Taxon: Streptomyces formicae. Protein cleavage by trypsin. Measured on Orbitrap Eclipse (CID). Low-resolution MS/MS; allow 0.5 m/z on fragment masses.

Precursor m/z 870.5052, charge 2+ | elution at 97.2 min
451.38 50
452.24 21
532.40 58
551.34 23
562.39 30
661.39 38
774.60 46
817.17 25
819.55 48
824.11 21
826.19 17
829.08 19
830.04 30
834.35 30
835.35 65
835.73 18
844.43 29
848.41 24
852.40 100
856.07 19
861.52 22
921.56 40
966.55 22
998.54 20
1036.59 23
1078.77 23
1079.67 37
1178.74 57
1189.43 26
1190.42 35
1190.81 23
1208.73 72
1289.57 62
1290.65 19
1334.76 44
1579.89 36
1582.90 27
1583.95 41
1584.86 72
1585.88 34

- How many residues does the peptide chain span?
  Number of residues: 13.

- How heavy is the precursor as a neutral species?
  1738.996 Da. Working: subtract the proton mass 1.00728 from the m/z, then multiply by 2.

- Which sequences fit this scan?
  [TMTpro]-TGVVLFGTEPLFR
Confidence: confident, 99%

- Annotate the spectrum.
  532.40: y4, 562.39: b3, 661.39: y5, 774.60: b5, 819.55: y7, 861.52: precursor-H2O²⁺, 921.56: b6, 966.55: y8, 1079.67: y9, 1178.74: y10, 1190.81: b9-H2O, 1208.73: b9, 1334.76: y12

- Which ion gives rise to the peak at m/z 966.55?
  That's y8 at m/z 966.55, in other words the last 8 residues (FGTEPLFR), charge 1+.

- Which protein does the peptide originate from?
  Peptidase M14 domain-containing protein (KY5_2482, A0A291Q6T9), residues 832 to 844.